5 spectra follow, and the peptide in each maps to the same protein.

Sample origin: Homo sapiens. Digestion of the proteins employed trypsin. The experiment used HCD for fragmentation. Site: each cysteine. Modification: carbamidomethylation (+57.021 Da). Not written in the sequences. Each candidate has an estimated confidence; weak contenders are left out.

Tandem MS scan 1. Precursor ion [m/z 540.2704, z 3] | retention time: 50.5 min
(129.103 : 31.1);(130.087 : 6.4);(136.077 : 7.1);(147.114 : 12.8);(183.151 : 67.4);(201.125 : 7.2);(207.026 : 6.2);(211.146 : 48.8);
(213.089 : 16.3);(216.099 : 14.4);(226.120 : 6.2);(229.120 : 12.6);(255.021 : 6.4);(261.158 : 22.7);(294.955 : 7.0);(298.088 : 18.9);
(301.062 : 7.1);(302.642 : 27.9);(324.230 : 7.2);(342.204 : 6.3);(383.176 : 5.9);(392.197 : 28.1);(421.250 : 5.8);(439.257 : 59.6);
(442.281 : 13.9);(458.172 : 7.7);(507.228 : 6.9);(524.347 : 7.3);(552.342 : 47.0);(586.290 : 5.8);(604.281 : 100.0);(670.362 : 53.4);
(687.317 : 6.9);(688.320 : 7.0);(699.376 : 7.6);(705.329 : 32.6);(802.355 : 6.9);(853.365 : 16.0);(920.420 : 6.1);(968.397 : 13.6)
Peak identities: 147.114 -> y(1) +K, 261.158 -> y(2) +N, 392.197 -> y(3) +M, 507.228 -> y(4) +D, 604.281 -> y(5) +P, 302.642 -> y(5)^2, 705.329 -> y(6) +T, 920.420 -> y(8) +TN, 211.146 -> b(2) +PL, 324.230 -> b(3) +I, 439.257 -> b(4) +D, 552.342 -> b(5) +L, 699.376 -> b(6) +M(ox), 129.103 -> y(1)-H2O, 130.087 -> y(1)-NH3, 687.317 -> y(6)-H2O, 421.250 -> b(4)-H2O, 183.151 -> a(2), 524.347 -> a(5), 201.125 -> int ID-CO, 213.089 -> int PD, 216.099 -> int TN, 229.120 -> int ID, 342.204 -> int LID, 458.172 -> int PDMN
Shortlist: {"PLIDLM(ox)TNTPDMNK": "very high, 99%"}

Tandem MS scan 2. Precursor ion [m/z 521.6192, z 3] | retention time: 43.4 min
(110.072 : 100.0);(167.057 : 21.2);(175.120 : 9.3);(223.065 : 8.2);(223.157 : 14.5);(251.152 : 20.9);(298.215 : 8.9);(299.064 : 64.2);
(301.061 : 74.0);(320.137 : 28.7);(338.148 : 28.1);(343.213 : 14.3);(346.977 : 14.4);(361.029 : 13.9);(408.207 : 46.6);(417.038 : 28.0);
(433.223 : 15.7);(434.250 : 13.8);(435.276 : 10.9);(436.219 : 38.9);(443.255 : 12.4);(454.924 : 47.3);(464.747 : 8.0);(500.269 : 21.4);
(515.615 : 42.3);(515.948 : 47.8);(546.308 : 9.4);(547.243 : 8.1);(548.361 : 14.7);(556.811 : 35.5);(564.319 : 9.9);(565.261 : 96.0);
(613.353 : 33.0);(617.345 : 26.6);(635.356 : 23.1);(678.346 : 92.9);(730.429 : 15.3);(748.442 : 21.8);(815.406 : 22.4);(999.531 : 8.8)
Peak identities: 175.120 -> y(1) +R, 436.219 -> y(4) +SSS, 565.261 -> y(5) +E, 678.346 -> y(6) +I, 815.406 -> y(7) +H, 408.207 -> y(7)^2, 464.747 -> y(8)^2 +L, 999.531 -> y(9) +A, 500.269 -> y(9)^2, 556.811 -> y(10)^2 +L, 613.353 -> y(11)^2 +L, 454.924 -> y(12)^3 +H, 338.148 -> b(3) +EAH, 564.319 -> b(5) +LL, 635.356 -> b(6) +A, 748.442 -> b(7) +L, 443.255 -> b(8)^2 +H, 320.137 -> b(3)-H2O, 433.223 -> b(4)-H2O, 546.308 -> b(5)-H2O, 617.345 -> b(6)-H2O, 730.429 -> b(7)-H2O, 434.250 -> b(8)-H2O^2, 515.615 -> precursor-H2O^3, 223.157 -> int HL-CO, 251.152 -> int HL, 298.215 -> int LLA, 435.276 -> int AHLL, 110.072 -> imm. H, 515.948 -> precursor-H2O^3+i
Shortlist: {"EAHLLALHIESSSR": "very high, 99%"}

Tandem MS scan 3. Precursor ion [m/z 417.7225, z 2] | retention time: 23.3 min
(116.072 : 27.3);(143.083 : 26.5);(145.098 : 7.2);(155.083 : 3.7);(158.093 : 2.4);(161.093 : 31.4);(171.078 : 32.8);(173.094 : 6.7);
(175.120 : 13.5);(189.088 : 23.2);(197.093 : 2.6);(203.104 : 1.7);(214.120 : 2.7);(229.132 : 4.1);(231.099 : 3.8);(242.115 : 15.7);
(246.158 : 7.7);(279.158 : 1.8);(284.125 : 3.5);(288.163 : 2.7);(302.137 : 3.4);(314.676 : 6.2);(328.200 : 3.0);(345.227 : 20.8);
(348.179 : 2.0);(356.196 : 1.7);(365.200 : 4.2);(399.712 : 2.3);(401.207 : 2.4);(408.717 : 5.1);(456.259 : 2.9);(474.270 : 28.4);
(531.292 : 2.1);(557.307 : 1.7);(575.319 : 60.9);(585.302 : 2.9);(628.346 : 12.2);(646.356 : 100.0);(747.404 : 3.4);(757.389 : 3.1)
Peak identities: 175.120 -> y(1) +R, 246.158 -> y(2) +A, 345.227 -> y(3) +V, 474.270 -> y(4) +E, 575.319 -> y(5) +T, 288.163 -> y(5)^2, 646.356 -> y(6) +A, 747.404 -> y(7) +T, 189.088 -> b(2) +ST, 158.093 -> y(1)-NH3, 229.132 -> y(2)-NH3, 328.200 -> y(3)-NH3, 456.259 -> y(4)-H2O, 557.307 -> y(5)-H2O, 279.158 -> y(5)-H2O^2, 628.346 -> y(6)-H2O, 314.676 -> y(6)-H2O^2, 365.200 -> y(7)-H2O^2, 171.078 -> b(2)-H2O, 242.115 -> b(3)-H2O, 161.093 -> a(2), 408.717 -> precursor-H2O^2, 145.098 -> int TA-CO, 155.083 -> int TA-H2O, 173.094 -> int TA, 203.104 -> int TE-CO, 231.099 -> int TE, 284.125 -> int ATE-H2O, 302.137 -> int ATE, 401.207 -> int ATEV
Shortlist: {"STATEVAR": "very high, 99%"}

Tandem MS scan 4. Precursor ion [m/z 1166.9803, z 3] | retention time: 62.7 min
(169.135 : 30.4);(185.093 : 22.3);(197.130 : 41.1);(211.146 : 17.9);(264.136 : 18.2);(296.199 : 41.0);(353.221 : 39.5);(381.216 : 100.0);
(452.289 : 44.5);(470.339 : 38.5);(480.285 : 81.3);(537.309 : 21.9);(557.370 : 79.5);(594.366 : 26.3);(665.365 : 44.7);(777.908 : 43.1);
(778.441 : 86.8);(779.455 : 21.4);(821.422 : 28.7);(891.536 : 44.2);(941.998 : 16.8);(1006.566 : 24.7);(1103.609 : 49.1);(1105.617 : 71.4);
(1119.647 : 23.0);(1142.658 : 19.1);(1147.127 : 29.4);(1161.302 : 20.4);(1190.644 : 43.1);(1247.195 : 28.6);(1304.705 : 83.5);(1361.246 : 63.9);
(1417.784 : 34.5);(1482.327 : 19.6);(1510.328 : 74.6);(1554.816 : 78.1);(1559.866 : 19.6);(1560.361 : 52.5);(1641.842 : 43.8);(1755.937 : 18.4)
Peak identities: 470.339 -> y(4), 557.370 -> y(5) +S, 1142.658 -> y(10), 1554.816 -> y(14), 777.908 -> y(14)^2, 1641.842 -> y(15) +S, 821.422 -> y(15)^2, 941.998 -> y(17)^2 +QL, 1103.609 -> y(20)^2 +PLI, 1147.127 -> y(21)^2 +S, 1190.644 -> y(22)^2 +S, 1247.195 -> y(23)^2 +L, 1304.705 -> y(24)^2 +D, 1361.246 -> y(25)^2 +I, 1417.784 -> y(26)^2 +L, 1510.328 -> y(28)^2 +GQ, 1559.866 -> y(29)^2 +V, 1105.617 -> y(31)^3 +PV, 185.093 -> b(2) +PS, 381.216 -> b(4) +PV, 480.285 -> b(5) +V, 537.309 -> b(6) +G, 665.365 -> b(7) +Q, 778.441 -> b(8) +L, 891.536 -> b(9) +I, 1006.566 -> b(10) +D, 1119.647 -> b(11) +L, 264.136 -> b(3)-H2O, 353.221 -> a(4), 452.289 -> a(5), 1161.302 -> precursor-NH3^3, 169.135 -> int PV-CO, 197.130 -> int PV, 211.146 -> int PL, 296.199 -> int PVV, 594.366 -> int PVVGQL, 1560.361 -> y(29)^2+i
Shortlist: {"PSPVVGQLIDLSSPLIQLSPEADKENVDSPLLK": "very high, 99%"}

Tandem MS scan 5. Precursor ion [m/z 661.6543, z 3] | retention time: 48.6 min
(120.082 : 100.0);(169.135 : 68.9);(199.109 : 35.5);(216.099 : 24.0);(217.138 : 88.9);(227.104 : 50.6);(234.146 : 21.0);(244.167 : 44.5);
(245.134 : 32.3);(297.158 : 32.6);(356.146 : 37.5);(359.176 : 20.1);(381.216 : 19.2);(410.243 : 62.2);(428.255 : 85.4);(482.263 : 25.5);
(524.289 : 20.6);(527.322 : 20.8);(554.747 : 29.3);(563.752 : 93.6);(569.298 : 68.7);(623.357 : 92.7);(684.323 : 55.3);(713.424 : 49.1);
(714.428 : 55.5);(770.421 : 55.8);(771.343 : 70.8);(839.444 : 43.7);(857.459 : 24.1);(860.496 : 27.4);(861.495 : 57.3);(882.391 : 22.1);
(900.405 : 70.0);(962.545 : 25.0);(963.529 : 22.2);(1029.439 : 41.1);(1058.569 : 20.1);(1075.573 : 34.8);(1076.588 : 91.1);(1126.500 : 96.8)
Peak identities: 234.146 -> y(2) +SK, 381.216 -> y(3) +F, 482.263 -> y(4) +T, 569.298 -> y(5) +S, 684.323 -> y(6) +D, 900.405 -> y(8) +ES, 1029.439 -> y(9) +E, 1126.500 -> y(10) +P, 563.752 -> y(10)^2, 623.357 -> b(6), 770.421 -> b(7) +F, 857.459 -> b(8) +S, 882.391 -> y(8)-H2O, 554.747 -> y(10)-H2O^2, 839.444 -> b(8)-H2O, 169.135 -> a(2), 199.109 -> int PE-CO, 227.104 -> int PE, 297.158 -> int PQA, 356.146 -> int PEE, 410.243 -> int PQAL, 524.289 -> int PQALN, 120.082 -> imm. F
Shortlist: {"VPQALNFSPEESDSTFSK": "very high, 99%"}

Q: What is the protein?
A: G2 and S phase-expressed protein 1 (GTSE1, Q9NYZ3).

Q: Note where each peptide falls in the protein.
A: EAHLLALHIESSSR (104-117), VPQALNFSPEESDSTFSK (604-621), STATEVAR (622-629), PLIDLMTNTPDMNK (688-701), PSPVVGQLIDLSSPLIQLSPEADKENVDSPLLK (706-738).

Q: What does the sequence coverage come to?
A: 12% (87 of 739 residues).